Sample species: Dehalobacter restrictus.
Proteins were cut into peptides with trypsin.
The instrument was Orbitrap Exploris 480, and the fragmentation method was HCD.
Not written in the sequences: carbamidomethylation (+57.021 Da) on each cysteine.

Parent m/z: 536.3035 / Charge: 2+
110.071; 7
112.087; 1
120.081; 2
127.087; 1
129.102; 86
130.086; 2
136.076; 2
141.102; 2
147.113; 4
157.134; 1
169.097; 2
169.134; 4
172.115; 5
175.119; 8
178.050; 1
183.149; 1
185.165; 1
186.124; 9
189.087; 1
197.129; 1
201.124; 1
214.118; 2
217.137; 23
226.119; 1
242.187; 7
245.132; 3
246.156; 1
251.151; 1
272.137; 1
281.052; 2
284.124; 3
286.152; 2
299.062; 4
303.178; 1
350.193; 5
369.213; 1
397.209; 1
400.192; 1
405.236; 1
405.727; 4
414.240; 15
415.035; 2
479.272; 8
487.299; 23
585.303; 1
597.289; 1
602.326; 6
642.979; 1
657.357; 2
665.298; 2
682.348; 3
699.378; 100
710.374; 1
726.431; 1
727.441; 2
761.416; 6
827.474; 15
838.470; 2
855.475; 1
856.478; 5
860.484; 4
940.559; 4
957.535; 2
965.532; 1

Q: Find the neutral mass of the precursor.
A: With 1.00728 as the proton mass, (m/z − 1.00728) × 2 = 1070.592 Da.

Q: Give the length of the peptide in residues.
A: The peptide is 9 residues long.

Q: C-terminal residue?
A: R, that is, arginine.

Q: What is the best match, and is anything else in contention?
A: MLKPDAIQR
Assignment confidence: 0.99

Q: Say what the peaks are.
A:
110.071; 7 ?
112.087; 1 imm R-NH3
120.081; 2 ?
127.087; 1 ?
129.102; 86 ?
130.086; 2 ?
136.076; 2 ?
141.102; 2 ?
147.113; 4 ?
157.134; 1 ?
169.097; 2 ?
169.134; 4 ?
172.115; 5 ?
175.119; 8 y1
178.050; 1 ?
183.149; 1 ?
185.165; 1 ?
186.124; 9 ?
189.087; 1 ?
197.129; 1 ?
201.124; 1 ?
214.118; 2 ?
217.137; 23 a2
226.119; 1 ?
242.187; 7 int(LK)
245.132; 3 b2
246.156; 1 ?
251.151; 1 ?
272.137; 1 ?
281.052; 2 ?
284.124; 3 int(PDA)
286.152; 2 y2-NH3
299.062; 4 ?
303.178; 1 y2
350.193; 5 y6 2+
369.213; 1 ?
397.209; 1 int(PDAI)
400.192; 1 ?
405.236; 1 y7-H2O 2+
405.727; 4 y7-NH3 2+
414.240; 15 y7 2+
415.035; 2 ?
479.272; 8 ?
487.299; 23 y4
585.303; 1 b5
597.289; 1 ?
602.326; 6 y5
642.979; 1 ?
657.357; 2 ?
665.298; 2 ?
682.348; 3 y6-NH3
699.378; 100 y6
710.374; 1 ?
726.431; 1 ?
727.441; 2 ?
761.416; 6 ?
827.474; 15 y7
838.470; 2 ?
855.475; 1 ?
856.478; 5 ?
860.484; 4 ?
940.559; 4 y8
957.535; 2 ?
965.532; 1 ?

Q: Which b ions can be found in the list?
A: b2 and b5.